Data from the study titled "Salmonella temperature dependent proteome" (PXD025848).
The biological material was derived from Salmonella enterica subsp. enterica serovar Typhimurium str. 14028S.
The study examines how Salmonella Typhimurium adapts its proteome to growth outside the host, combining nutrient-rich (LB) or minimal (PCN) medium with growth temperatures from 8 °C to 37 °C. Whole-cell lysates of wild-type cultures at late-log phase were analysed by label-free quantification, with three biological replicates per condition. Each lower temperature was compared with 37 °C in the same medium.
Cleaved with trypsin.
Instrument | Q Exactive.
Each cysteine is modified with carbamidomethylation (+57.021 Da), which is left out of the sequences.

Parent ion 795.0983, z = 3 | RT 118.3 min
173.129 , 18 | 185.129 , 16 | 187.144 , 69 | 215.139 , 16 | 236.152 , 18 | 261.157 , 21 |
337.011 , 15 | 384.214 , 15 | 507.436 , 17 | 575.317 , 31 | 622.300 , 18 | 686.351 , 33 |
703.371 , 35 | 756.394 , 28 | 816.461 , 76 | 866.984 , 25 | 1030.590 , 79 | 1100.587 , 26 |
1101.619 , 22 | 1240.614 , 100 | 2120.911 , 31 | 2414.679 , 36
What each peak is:
261.157: y2
575.317: y5
703.371: y6
816.461: y7
1030.590: y9
185.129: b2
756.394: b7
1240.614: b12
686.351: y6-NH3
187.144: internal IT-CO
215.139: internal IT
Interpretation: ALMGFVHLAQGDITILQQSVNK, 90%
Calculated mass: 2382.2730 Da
Precursor mass error: +0.1 ppm
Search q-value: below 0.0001
Measured neutral mass: 2382.273 Da
Residues whose order the peaks leave open: A1-L2, M3-H7, L8-D12, T14-I15, Q18-V20, N21-K22